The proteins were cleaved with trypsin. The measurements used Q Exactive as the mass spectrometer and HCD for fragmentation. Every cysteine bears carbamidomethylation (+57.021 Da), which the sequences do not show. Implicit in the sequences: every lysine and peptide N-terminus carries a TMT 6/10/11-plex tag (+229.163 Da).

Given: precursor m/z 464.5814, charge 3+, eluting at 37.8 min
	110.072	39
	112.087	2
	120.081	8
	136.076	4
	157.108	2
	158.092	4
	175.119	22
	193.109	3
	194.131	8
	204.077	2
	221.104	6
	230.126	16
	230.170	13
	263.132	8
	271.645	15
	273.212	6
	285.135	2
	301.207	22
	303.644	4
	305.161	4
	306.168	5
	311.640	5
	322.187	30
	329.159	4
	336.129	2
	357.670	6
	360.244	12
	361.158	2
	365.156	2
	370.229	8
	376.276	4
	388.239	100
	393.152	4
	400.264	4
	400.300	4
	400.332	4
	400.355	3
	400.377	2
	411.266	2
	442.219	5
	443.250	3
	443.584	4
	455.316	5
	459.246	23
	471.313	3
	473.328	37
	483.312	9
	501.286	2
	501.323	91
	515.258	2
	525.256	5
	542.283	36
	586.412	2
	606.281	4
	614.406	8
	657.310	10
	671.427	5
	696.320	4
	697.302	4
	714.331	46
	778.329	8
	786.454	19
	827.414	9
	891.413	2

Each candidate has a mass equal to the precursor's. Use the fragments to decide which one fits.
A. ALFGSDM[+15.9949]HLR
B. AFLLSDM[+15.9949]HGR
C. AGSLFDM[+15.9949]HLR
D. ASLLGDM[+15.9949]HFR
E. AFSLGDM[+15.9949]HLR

Choice D (ASLLGDM[+15.9949]HFR). Count the b and y ions that match: 2 for A, 2 for B, 2 for C, 15 for D and 2 for E.

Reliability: 99%
Interpreted peaks:
110.072: imm. H
112.087: imm. R-NH3
120.081: imm. F
157.108: y1-H2O
158.092: y1-NH3
175.119: y1
230.126: y3(2+)
230.170: cleaved tag
271.645: y4-CH4SO(2+)
273.212: a1
285.135: internal-HF
301.207: b1
303.644: y4(2+)
305.161: y2-NH3
322.187: y2
329.159: y5-CH4SO(2+)
360.244: a2
361.158: y5(2+)
370.229: b2-H2O
388.239: b2
442.219: y3-NH3
443.250: precursor-CH4SO(3+)
443.584: precursor-CH4SO(3+) isotope
459.246: y3
473.328: a3
483.312: b3-H2O
501.323: b3
542.283: y4-CH4SO
586.412: a4
606.281: y4
614.406: b4
657.310: y5-CH4SO
671.427: b5
714.331: y6-CH4SO
778.329: y6
786.454: b6
827.414: y7-CH4SO
891.413: y7